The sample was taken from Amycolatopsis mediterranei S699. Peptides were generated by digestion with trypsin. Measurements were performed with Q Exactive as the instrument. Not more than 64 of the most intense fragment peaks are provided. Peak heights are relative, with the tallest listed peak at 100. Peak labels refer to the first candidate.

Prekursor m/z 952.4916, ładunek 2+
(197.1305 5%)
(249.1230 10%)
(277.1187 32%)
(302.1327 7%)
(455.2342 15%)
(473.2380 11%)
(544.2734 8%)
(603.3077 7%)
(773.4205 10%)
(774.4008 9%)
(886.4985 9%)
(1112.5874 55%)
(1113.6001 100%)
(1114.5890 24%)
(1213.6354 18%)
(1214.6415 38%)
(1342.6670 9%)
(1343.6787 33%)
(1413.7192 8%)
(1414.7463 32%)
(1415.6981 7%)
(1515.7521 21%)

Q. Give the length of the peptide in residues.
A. A total of 17 residues.

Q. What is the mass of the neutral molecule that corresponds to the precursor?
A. Taking the proton mass 1.00728 off the m/z and then multiplying by 2 gives 1902.969 Da.

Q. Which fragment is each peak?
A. 249.1230: a2, 277.1187: b2, 302.1327: int(TAE), 473.2380: b4-18, 544.2734: b5-18, 603.3077: y5, 773.4205: y7, 886.4985: y8, 1112.5874: y10, 1213.6354: y11, 1342.6670: y12, 1413.7192: y13, 1414.7463: b13

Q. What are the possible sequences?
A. EFLTAETPEIGILGEER [good, 90%]

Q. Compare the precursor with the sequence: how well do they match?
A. Computed m/z 952.4860, giving +5.9 ppm error.

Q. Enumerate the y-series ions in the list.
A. y5, y7, y8, y10, y11, y12 and y13.

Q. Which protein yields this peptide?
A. Inositol-1-monophosphatase (RAM_42855, A0A9R0UDQ6), residues 52 to 68.